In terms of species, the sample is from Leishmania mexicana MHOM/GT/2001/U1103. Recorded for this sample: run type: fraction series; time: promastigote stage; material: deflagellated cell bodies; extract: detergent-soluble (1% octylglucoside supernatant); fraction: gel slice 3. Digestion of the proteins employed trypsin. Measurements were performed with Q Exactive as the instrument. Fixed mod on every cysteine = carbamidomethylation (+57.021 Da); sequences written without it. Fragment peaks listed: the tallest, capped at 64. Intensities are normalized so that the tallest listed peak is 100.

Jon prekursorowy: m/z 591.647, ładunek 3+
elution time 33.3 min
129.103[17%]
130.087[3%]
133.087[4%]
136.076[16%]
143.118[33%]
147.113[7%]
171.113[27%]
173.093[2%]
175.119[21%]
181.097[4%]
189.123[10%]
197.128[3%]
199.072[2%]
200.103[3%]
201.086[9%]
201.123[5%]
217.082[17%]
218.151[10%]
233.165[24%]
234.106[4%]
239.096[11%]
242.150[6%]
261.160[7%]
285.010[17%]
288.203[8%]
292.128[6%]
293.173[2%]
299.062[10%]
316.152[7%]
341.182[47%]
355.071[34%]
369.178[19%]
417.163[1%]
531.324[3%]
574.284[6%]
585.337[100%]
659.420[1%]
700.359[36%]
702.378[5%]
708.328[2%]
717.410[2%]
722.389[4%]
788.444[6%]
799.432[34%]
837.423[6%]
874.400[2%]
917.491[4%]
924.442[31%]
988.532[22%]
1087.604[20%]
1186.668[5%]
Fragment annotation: y1 at 147.113 | y2 at 218.151 | y6 at 717.410 | y7 at 788.444 | y8 at 917.491 | y9 at 988.532 | y10 at 1087.604 | y11 at 1186.668 | y16++ at 837.423 | b2 at 171.113 | b3 at 242.150 | y1-H2O at 129.103 | y1-NH3 at 130.087 | y2-NH3 at 201.123 | a2 at 143.118 | internal-SEV at 316.152 | internal-AESE at 417.163
Candidate: VAAESEVVAEAKELEAK (99%)
Monoisotopic mass: 1771.9204 Da
Explained intensity: 27%
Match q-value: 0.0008
Species: Leishmania mexicana
Neutral mass: 1771.919 Da
Order not fixed by the main ion series: E4-E6, K12-E15